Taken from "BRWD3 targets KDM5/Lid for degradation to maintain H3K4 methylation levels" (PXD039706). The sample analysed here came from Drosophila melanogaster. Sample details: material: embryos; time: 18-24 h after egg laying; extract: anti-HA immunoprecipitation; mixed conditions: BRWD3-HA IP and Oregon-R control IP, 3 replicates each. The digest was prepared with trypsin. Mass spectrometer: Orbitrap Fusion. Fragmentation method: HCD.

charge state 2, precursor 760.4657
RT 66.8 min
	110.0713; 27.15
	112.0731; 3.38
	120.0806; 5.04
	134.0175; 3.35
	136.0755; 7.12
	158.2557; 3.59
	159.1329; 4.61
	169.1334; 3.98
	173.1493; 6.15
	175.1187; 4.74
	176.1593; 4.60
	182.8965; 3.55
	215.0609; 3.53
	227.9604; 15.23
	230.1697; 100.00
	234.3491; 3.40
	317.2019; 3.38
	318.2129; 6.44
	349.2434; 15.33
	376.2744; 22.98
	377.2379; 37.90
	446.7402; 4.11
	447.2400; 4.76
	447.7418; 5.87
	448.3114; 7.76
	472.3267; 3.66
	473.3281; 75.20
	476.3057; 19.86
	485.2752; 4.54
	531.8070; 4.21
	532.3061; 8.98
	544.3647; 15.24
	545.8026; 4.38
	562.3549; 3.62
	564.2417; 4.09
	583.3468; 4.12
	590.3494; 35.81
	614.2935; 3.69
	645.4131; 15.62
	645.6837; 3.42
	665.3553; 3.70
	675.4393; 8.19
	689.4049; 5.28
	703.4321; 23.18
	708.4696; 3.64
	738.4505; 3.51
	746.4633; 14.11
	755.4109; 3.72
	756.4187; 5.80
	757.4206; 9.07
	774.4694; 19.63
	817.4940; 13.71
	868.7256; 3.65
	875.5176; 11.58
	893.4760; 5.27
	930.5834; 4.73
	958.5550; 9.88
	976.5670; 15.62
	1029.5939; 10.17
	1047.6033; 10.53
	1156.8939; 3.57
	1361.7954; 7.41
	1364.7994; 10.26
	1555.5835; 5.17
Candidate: (+229.16)-FVNLATTAPK(+229.16)
Posterior probability: 99%
Other candidates: none
Formula: C65[13C]8H120N14[15N]2O18 | Theoretical neutral mass: 1518.9176 Da | Mass error: -0.5 ppm | Cleavages seen: 9 of 9 | Protein match: BcDNA.GH08860 (Tps1, Q9Y119) | Species: Drosophila melanogaster
Peak assignments:
	110.0713; 27.15 "unknown"
	112.0731; 3.38 "unknown"
	120.0806; 5.04 "imm(F)"
	134.0175; 3.35 "unknown"
	136.0755; 7.12 "unknown"
	158.2557; 3.59 "unknown"
	159.1329; 4.61 "unknown"
	169.1334; 3.98 "unknown"
	173.1493; 6.15 "unknown"
	175.1187; 4.74 "unknown"
	176.1593; 4.60 "unknown"
	182.8965; 3.55 "unknown"
	215.0609; 3.53 "unknown"
	227.9604; 15.23 "unknown"
	230.1697; 100.00 "whole tag"
	234.3491; 3.40 "unknown"
	317.2019; 3.38 "unknown"
	318.2129; 6.44 "unknown"
	349.2434; 15.33 "a1"
	376.2744; 22.98 "y1"
	377.2379; 37.90 "b1"
	446.7402; 4.11 "unknown"
	447.2400; 4.76 "unknown"
	447.7418; 5.87 "unknown"
	448.3114; 7.76 "a2"
	472.3267; 3.66 "unknown"
	473.3281; 75.20 "y2"
	476.3057; 19.86 "b2"
	485.2752; 4.54 "unknown"
	531.8070; 4.21 "unknown"
	532.3061; 8.98 "unknown"
	544.3647; 15.24 "y3"
	545.8026; 4.38 "unknown"
	562.3549; 3.62 "a3"
	564.2417; 4.09 "unknown"
	583.3468; 4.12 "unknown"
	590.3494; 35.81 "b3"
	614.2935; 3.69 "unknown"
	645.4131; 15.62 "y4"
	645.6837; 3.42 "unknown"
	665.3553; 3.70 "unknown"
	675.4393; 8.19 "a4"
	689.4049; 5.28 "unknown"
	703.4321; 23.18 "b4"
	708.4696; 3.64 "unknown"
	738.4505; 3.51 "unknown"
	746.4633; 14.11 "y5"
	755.4109; 3.72 "unknown"
	756.4187; 5.80 "unknown"
	757.4206; 9.07 "unknown"
	774.4694; 19.63 "b5"
	817.4940; 13.71 "y6"
	868.7256; 3.65 "unknown"
	875.5176; 11.58 "b6"
	893.4760; 5.27 "unknown"
	930.5834; 4.73 "y7"
	958.5550; 9.88 "b7-H2O"
	976.5670; 15.62 "b7"
	1029.5939; 10.17 "b8-H2O"
	1047.6033; 10.53 "b8"
	1156.8939; 3.57 "unknown"
	1361.7954; 7.41 "unknown"
	1364.7994; 10.26 "unknown"
	1555.5835; 5.17 "unknown"